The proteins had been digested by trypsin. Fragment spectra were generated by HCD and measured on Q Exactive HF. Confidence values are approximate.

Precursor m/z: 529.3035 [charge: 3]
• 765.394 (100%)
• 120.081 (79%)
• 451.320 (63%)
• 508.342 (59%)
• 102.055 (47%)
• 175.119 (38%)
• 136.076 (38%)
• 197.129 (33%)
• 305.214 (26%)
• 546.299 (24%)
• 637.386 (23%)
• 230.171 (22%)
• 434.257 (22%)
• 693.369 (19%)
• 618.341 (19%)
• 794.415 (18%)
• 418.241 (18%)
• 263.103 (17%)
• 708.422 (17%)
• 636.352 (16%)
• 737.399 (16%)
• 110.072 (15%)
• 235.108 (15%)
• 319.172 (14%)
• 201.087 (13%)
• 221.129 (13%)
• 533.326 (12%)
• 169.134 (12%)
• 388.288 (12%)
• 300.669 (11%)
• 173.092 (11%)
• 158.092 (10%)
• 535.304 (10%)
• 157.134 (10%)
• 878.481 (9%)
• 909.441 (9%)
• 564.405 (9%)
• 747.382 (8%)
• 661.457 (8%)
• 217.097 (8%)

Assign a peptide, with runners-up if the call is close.
* (tmtpro)-ETTEIAEGK(tmtpro) (very high, 99%)

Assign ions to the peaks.
451.32 [y1], 508.34 [y2], 637.39 [y3], 708.42 [y4], 434.26 [b1], 535.30 [b2], 636.35 [b3], 765.39 [b4], 878.48 [b5], 618.34 [b3-18], 747.38 [b4-18], 737.40 [a4], 102.06 [imm(E)], 305.21 [intact tag]

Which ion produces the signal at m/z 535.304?
The ion at m/z 535.304 is b2, corresponding to the first 2 residues (ET), charge 1+.

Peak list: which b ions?
b1, b2, b3, b4 and b5.

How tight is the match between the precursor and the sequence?
The m/z should be 529.3025 in theory, so the error is +1.9 ppm.

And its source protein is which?
Sedoheptulose-1,7-bisphosphatase, chloroplastic (At3g55800, P46283), residues 251 to 259; number of other genes with the same peptide: 1.